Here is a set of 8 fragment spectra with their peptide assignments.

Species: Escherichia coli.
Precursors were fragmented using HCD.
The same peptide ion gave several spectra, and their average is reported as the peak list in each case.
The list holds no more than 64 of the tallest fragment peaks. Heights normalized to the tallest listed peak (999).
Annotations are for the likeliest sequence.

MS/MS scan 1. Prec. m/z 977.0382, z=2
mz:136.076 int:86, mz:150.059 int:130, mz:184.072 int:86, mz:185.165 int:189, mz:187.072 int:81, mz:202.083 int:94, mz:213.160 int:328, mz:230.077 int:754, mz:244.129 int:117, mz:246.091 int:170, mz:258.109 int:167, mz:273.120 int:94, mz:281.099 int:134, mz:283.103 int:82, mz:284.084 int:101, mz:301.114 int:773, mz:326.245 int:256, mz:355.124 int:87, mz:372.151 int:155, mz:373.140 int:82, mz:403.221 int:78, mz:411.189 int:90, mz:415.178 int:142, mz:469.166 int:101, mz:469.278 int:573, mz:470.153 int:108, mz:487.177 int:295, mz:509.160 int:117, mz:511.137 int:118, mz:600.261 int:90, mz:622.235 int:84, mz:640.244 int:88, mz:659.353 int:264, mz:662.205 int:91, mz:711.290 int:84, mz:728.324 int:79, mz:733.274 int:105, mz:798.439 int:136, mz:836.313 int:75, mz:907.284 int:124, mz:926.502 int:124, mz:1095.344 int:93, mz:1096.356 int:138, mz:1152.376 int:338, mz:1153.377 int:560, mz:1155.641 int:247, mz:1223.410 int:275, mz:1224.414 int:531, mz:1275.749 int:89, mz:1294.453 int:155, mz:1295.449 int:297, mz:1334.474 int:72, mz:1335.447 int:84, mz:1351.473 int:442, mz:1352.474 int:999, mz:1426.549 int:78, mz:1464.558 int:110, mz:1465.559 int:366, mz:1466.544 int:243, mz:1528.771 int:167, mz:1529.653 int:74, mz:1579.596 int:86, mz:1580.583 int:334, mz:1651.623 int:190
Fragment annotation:
| m/z | ion |
|---|---|
| 469.278 | y4 |
| 1528.771 | y14 |
| 213.160 | b2 +VI |
| 326.245 | b3 +L |
| 798.439 | b8 |
| 1155.641 | b11 +PLF |
| 185.165 | a2 |
Interpretation: VILVGSNDPLFSIEPPQK
Confidence in the match: high
Competing matches: n/a
Theoretical neutral mass: 1952.0619 Da | Share of listed intensity explained: 15%

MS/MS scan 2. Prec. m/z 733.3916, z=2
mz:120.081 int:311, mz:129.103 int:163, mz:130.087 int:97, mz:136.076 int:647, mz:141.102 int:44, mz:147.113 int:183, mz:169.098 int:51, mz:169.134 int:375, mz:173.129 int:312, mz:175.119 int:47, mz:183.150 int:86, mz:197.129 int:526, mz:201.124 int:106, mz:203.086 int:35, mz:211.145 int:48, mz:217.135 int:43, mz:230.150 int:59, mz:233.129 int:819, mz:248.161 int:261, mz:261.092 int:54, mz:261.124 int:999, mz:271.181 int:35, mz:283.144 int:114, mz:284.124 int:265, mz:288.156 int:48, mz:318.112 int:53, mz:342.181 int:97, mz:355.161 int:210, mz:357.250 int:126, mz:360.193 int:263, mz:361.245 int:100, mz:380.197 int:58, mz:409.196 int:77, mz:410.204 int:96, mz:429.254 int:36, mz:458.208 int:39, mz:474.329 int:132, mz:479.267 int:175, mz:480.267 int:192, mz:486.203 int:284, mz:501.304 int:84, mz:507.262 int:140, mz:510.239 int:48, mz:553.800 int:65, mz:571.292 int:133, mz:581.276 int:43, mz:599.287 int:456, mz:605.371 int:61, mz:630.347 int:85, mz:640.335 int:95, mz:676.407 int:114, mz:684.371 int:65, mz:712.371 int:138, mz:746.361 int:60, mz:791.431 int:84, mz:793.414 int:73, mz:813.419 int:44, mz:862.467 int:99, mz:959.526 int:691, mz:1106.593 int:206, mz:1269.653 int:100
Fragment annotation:
| m/z | ion |
|---|---|
| 147.113 | y1 +K |
| 248.161 | y2 +T |
| 361.245 | y3 +I |
| 474.329 | y4 +L |
| 605.371 | y5 +M |
| 676.407 | y6 +A |
| 791.431 | y7 +D |
| 862.467 | y8 +A |
| 959.526 | y9 +P |
| 480.267 | y9++ |
| 1106.593 | y10 +F |
| 553.800 | y10++ |
| 1269.653 | y11 +Y |
| 197.129 | b2 +VP |
| 360.193 | b3 +Y |
| 507.262 | b4 +F |
| 129.103 | y1-H2O |
| 130.087 | y1-NH3 |
| 230.150 | y2-H2O |
| 342.181 | b3-H2O |
| 169.134 | a2 |
| 479.267 | a4 |
| 141.102 | internal PA-CO |
| 169.098 | internal PA |
| 203.086 | internal AM |
| 233.129 | internal PY-CO |
| 261.124 | internal PY |
| 284.124 | internal PAD |
| 318.112 | internal DAM |
| 355.161 | internal PADA |
| 429.254 | internal AMLI |
| 486.203 | internal PADAM |
| 599.287 | internal PADAML |
| 120.081 | imm. F |
| 136.076 | imm. Y |
Interpretation: VPYFPADAMLITK
Confidence in the match: very high
Competing matches: n/a
Theoretical neutral mass: 1464.7687 Da | Share of listed intensity explained: 80%

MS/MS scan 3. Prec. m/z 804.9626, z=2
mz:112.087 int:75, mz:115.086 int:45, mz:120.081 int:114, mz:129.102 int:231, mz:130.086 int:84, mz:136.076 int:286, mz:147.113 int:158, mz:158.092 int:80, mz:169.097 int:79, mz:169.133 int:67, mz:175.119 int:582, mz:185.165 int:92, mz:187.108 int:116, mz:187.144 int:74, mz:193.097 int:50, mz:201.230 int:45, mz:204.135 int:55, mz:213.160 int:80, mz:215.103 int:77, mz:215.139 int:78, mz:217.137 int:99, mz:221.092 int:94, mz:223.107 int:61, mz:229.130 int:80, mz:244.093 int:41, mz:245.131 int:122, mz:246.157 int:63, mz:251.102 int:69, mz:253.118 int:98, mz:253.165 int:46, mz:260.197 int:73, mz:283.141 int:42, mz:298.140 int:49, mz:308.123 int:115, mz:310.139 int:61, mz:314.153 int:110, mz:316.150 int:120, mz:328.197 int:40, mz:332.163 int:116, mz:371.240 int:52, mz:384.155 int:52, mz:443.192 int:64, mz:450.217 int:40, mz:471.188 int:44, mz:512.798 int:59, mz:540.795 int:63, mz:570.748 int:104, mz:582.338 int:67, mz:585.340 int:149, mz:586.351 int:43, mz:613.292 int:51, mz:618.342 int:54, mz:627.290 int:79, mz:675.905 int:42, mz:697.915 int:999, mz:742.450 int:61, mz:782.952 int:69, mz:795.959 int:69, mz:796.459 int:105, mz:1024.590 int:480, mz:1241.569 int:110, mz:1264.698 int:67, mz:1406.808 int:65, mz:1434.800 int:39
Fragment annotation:
| m/z | ion |
|---|---|
| 175.119 | y1 +R |
| 246.157 | y2 +A |
| 742.450 | y8 |
| 1024.590 | y11 +PGQ |
| 512.798 | y11++ |
| 697.915 | y14++ +TLR |
| 215.103 | b2 +VD |
| 316.150 | b3 +T |
| 585.340 | b5 +LR |
| 540.795 | b11++ |
| 1264.698 | b13 +LA |
| 1434.800 | b15 +VA |
| 158.092 | y1-NH3 |
| 229.130 | y2-NH3 |
| 328.197 | y3-NH3 |
| 582.338 | y12-NH3++ |
| 298.140 | b3-H2O |
| 187.108 | a2 |
| 1406.808 | a15 |
| 795.959 | precursor-H2O++ |
| 187.144 | internal TL-CO |
| 215.139 | internal TL |
| 283.141 | internal PGQ |
| 371.240 | internal TLR |
| 112.087 | imm. R-NH3 |
| 586.351 | b5 13C |
| 796.459 | precursor-H2O++ 13C |
Interpretation: VDTLRPGQGVGLAVAR
Confidence in the match: very high
Competing matches: n/a
Theoretical neutral mass: 1607.9107 Da | Share of listed intensity explained: 54% | From protein: Sensor protein PhoQ (phoQ, P23837) | Protein's organism: Escherichia coli

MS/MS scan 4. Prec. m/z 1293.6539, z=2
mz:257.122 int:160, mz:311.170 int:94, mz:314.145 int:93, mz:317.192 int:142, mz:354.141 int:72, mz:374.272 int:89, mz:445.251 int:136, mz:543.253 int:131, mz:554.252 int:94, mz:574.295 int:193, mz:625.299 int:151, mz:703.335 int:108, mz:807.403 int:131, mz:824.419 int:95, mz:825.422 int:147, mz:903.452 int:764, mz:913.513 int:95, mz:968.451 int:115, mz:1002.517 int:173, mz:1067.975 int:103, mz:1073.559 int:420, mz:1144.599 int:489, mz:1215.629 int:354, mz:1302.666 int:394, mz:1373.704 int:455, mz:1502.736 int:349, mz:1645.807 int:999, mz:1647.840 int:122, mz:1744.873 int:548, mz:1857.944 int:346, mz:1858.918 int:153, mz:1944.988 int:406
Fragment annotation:
| m/z | ion |
|---|---|
| 317.192 | y3 +AAR |
| 445.251 | y4 +Q |
| 574.295 | y5 +E |
| 703.335 | y6 +E |
| 903.452 | y8 +SL |
| 1645.807 | y16 |
| 1744.873 | y17 +V |
| 1857.944 | y18 +L |
| 1944.988 | y19 +S |
| 311.170 | b3-H2O |
| 554.252 | b5-NH3 |
| 625.299 | b6-NH3 |
| 824.419 | b8-H2O |
| 257.122 | internal QQ |
| 314.145 | internal QNA |
| 1858.918 | y18 13C |
Interpretation: VTQQNASLVEEASAAALSLEEQAAR
Confidence in the match: high
Competing matches: n/a
Theoretical neutral mass: 2585.2933 Da | Share of listed intensity explained: 55%

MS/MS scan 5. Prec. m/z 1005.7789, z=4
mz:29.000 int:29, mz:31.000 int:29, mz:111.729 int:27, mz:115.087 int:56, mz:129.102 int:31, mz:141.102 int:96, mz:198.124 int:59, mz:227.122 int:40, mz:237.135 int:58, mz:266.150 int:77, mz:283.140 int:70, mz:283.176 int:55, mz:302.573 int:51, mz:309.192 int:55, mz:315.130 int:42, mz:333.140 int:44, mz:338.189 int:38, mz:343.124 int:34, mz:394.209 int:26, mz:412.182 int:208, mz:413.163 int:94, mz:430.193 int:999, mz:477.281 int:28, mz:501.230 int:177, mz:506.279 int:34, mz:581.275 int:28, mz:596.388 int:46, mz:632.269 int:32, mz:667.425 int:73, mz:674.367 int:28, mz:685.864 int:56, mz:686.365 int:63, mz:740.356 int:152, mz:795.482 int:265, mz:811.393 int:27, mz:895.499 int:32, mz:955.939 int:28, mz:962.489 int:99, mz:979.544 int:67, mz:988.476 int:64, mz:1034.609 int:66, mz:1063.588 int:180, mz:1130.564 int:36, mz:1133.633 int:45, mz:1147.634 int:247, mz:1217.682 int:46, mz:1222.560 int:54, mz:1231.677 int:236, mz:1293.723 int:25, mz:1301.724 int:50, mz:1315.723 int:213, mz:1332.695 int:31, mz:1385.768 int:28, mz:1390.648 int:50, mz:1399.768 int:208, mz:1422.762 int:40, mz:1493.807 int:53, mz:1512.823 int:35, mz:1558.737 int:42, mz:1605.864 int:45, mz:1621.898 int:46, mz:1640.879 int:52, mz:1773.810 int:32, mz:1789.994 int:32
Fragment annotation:
| m/z | ion |
|---|---|
| 333.140 | y3 +QGE |
| 430.193 | y4 +P |
| 501.230 | y5 +A |
| 740.356 | y8 +PAA |
| 811.393 | y9 +A |
| 1222.560 | y13 |
| 1390.648 | y15 +PA |
| 1558.737 | y17 +PA |
| 596.388 | b5 |
| 667.425 | b6 +A |
| 795.482 | b7 +Q |
| 1034.609 | b10 +PAA |
| 1293.723 | b13 +GTT |
| 1422.762 | b14 +E |
| 1493.807 | b15 +A |
| 1621.898 | b16 +K |
| 1789.994 | b18 +PA |
| 895.499 | b18++ |
| 979.544 | b20++ +PA |
| 1063.588 | b22++ +PA |
| 1147.634 | b24++ +PA |
| 1231.677 | b26++ +PA |
| 1315.723 | b28++ +PA |
| 1399.768 | b30++ +PA |
| 1640.879 | b35++ |
| 315.130 | y3-H2O |
| 412.182 | y4-H2O |
| 413.163 | y4-NH3 |
| 266.150 | internal PAP |
| 283.140 | internal PQG |
| 394.209 | internal PAPQ |
Interpretation: VRNLLAQPAAGTTEAKPAPAPAPAPAPAPAPQADAPAAAPQGE
Confidence in the match: high
Competing matches: n/a
Theoretical neutral mass: 4019.0865 Da | Share of listed intensity explained: 73%

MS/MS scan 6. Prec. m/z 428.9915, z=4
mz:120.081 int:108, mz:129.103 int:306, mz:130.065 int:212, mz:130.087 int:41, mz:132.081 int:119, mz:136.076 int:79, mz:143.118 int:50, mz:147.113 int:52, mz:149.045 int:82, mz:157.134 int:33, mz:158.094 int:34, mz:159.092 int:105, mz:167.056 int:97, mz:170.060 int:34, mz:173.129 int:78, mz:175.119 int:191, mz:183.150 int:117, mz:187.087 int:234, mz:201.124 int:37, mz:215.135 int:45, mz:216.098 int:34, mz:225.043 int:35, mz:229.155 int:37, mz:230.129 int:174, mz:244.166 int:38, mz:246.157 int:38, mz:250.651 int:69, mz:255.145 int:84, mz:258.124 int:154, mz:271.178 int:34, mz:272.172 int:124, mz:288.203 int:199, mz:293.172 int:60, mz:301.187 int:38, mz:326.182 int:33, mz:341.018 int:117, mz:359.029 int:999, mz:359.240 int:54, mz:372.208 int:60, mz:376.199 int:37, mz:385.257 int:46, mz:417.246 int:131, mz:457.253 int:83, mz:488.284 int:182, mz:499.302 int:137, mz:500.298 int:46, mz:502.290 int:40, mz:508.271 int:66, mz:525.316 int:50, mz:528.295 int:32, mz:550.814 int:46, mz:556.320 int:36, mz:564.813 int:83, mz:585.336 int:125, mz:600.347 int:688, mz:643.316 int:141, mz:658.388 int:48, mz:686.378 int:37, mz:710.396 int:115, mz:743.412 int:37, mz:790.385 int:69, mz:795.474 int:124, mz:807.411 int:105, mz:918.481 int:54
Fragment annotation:
| m/z | ion |
|---|---|
| 175.119 | y1 +R |
| 288.203 | y2 +I |
| 417.246 | y3 +E |
| 488.284 | y4 +A |
| 585.336 | y5 +P |
| 293.172 | y5++ |
| 795.474 | y7 +PL |
| 457.253 | b4 |
| 528.295 | b5 +A |
| 643.316 | b6 +D |
| 790.385 | b7 +F |
| 918.481 | b8 +K |
| 508.271 | b9++ +P |
| 564.813 | b10++ +L |
| 158.094 | y1-NH3 |
| 271.178 | y2-NH3 |
| 120.081 | b2-NH3++ |
| 500.298 | a5 |
Interpretation: VRNSADFKPLPAEIR
Confidence in the match: very high
Competing matches: n/a
Theoretical neutral mass: 1711.9370 Da | Share of listed intensity explained: 25%

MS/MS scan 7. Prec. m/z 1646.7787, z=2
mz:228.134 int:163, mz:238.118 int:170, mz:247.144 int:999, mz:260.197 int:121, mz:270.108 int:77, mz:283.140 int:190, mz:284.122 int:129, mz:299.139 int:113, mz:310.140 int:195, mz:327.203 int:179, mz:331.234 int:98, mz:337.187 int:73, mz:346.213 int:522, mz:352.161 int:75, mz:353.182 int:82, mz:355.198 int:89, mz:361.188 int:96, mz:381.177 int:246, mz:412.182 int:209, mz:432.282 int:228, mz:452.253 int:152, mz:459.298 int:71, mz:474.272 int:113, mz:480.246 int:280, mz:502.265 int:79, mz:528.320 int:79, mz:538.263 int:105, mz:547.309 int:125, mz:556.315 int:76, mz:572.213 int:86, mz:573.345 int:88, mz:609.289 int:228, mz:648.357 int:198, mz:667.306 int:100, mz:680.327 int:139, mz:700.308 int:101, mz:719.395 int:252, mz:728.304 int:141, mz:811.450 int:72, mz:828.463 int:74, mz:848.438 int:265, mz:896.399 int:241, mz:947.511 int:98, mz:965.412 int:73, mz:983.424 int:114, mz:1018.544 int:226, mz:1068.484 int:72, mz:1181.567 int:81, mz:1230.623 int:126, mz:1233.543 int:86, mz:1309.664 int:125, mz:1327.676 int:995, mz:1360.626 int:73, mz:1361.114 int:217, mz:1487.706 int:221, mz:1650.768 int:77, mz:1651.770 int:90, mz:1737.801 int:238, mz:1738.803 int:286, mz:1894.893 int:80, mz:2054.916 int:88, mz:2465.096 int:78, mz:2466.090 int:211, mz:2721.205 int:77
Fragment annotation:
| m/z | ion |
|---|---|
| 260.197 | y2 +LK |
| 331.234 | y3 +A |
| 432.282 | y4 +T |
| 547.309 | y5 +D |
| 648.357 | y6 +T |
| 719.395 | y7 +A |
| 848.438 | y8 +E |
| 947.511 | y9 +V |
| 1018.544 | y10 +A |
| 1230.623 | y12 +PD |
| 1327.676 | y13 +P |
| 1487.706 | y14 +C[+57.0215] |
| 1650.768 | y15 +Y |
| 1737.801 | y16 +S |
| 2465.096 | y23 |
| 1360.626 | y26++ +PGT |
| 247.144 | b2 +VF |
| 346.213 | b3 +V |
| 459.298 | b4 +I |
| 573.345 | b5 +N |
| 828.463 | b8 +PGT |
| 1309.664 | y13-H2O |
| 556.315 | b5-NH3 |
| 228.134 | internal IN |
| 283.140 | internal PNA |
| 284.122 | internal PDA |
| 310.140 | internal PPD |
| 327.203 | internal VIN |
| 353.182 | internal PGTP |
| 381.177 | internal PPDA |
| 412.182 | internal PNAE |
| 474.272 | internal FVIN |
| 480.246 | internal PPDAV |
| 538.263 | internal PGTPNA |
| 572.213 | internal PNAEC[+57.0215] |
| 609.289 | internal PPDAVE |
| 1361.114 | y26++ 13C |
| 1651.770 | y15 13C |
| 1738.803 | y16 13C |
| 2466.090 | y23 13C |
Interpretation: VFVINPGTPNAEC[+57.0215]GVSYC[+57.0215]PPDAVEATDTALK
Confidence in the match: very high
Competing matches: n/a
Theoretical neutral mass: 3291.5428 Da | Share of listed intensity explained: 77% | From protein: Fe/S biogenesis protein NfuA (nfuA, P63020) | Protein's organism: Escherichia coli

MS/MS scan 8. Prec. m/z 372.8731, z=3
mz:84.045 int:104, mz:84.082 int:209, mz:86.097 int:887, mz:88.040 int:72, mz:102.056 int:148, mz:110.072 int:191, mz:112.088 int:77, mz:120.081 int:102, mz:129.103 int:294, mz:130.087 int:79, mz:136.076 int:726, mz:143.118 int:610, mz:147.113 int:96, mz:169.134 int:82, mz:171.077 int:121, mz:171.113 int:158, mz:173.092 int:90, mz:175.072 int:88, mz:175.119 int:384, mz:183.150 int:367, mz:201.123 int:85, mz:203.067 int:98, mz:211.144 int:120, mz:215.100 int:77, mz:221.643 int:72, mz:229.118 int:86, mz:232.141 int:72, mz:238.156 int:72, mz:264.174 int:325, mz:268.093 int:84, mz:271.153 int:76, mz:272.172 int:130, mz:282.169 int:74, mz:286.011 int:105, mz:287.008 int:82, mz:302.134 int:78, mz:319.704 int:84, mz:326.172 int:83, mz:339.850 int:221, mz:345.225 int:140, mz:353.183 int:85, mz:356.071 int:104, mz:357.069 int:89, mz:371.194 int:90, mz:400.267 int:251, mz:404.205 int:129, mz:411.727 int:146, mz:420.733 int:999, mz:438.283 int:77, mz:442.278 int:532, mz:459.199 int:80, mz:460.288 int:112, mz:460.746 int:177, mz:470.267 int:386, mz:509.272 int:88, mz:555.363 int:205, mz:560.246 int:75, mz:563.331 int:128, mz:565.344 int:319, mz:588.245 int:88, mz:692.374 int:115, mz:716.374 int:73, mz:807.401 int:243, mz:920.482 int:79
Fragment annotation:
| m/z | ion |
|---|---|
| 175.119 | y1 +R |
| 400.267 | y3 +PK |
| 563.331 | y4 +Y |
| 282.169 | y4++ |
| 692.374 | y5 +E |
| 807.401 | y6 +D |
| 404.205 | y6++ |
| 920.482 | y7 +L |
| 460.746 | y7++ |
| 509.272 | y8++ +P |
| 339.850 | y8+++ |
| 169.134 | a2 |
| 326.172 | internal PLD |
| 84.045 | imm. E-H2O |
| 84.082 | imm. K-NH3 |
| 86.097 | imm. L/I |
| 88.040 | imm. D |
| 102.056 | imm. E |
| 112.088 | imm. R-NH3 |
| 136.076 | imm. Y |
Interpretation: VPLDEYPKR
Confidence in the match: very high
Competing matches: n/a
Theoretical neutral mass: 1115.5975 Da | Share of listed intensity explained: 37% | From protein: Alpha-galactosidase (melA, P06720) | Protein's organism: Escherichia coli